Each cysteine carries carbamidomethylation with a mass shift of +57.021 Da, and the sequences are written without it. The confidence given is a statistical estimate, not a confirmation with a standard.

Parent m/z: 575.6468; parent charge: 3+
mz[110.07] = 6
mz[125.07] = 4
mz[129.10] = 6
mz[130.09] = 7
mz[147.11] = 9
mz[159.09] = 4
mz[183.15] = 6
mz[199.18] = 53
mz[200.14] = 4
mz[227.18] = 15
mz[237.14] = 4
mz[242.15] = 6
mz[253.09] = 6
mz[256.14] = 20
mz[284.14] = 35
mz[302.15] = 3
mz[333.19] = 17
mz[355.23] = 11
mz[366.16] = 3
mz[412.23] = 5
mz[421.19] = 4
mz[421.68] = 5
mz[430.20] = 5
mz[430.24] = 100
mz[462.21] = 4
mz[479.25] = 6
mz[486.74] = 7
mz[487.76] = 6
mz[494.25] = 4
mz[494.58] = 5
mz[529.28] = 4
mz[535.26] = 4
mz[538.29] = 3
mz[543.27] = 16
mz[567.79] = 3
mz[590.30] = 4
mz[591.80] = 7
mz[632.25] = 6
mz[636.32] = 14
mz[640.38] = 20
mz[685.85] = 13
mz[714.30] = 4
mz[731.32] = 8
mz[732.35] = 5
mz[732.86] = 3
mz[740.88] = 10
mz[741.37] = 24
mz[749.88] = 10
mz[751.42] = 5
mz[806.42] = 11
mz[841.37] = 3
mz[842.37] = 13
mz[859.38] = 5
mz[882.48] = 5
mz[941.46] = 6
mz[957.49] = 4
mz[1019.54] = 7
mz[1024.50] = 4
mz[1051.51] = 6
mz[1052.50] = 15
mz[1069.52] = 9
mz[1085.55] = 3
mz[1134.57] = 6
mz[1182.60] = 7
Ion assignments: 147.11 y(1) | 333.19 y(2) | 430.24 y(3) | 640.38 y(5) | 882.48 y(7) | 1019.54 y(8) | 1134.57 y(9) | 567.79 y(9)++ | 636.32 y(10)++ | 685.85 y(11)++ | 749.88 y(12)++ | 806.42 y(13)++ | 227.18 b(2) | 355.23 b(3) | 957.49 b(8) | 479.25 b(8)++ | 1085.55 b(9) | 543.27 b(9)++ | 1182.60 b(10) | 591.80 b(10)++ | 129.10 y(1)-H2O | 130.09 y(1)-NH3 | 412.23 y(3)-H2O | 751.42 y(6)-NH3 | 740.88 y(12)-H2O++ | 741.37 y(12)-NH3++ | 199.18 a(2) | 237.14 int(VH) | 242.15 int(LQ) | 253.09 int(HD) | 256.14 int(PW-CO) | 284.14 int(PW) | 110.07 imm(H) | 159.09 imm(W)
Candidate: LLQVHDHNQPIPWK 99%
Mods: none
Molecular formula: C80H121N23O20
Calculated mass: 1723.9158 Da
Matched intensity: 75%
Bonds covered: 13 of 13
Protein match: SREBP regulating gene protein (SPRING1, Q9H741)
Protein's organism: Homo sapiens
Neutral mass: 1723.919 Da

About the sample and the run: Taxon: Homo sapiens. Fragmentation type: HCD.